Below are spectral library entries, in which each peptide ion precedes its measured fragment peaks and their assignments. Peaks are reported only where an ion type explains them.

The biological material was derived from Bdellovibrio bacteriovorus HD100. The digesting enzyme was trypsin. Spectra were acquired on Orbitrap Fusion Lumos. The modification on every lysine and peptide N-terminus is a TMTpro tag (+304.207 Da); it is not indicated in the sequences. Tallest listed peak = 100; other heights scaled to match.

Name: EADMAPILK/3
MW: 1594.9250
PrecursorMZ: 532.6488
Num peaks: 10
305.22 18 intact tag
387.77 14 y4++
434.26 26 b1
451.32 83 y1
564.40 93 y2
620.32 100 b3
677.49 16 y3
751.36 66 b4
774.54 29 y4
822.40 69 b5
Match confidence: high, 99%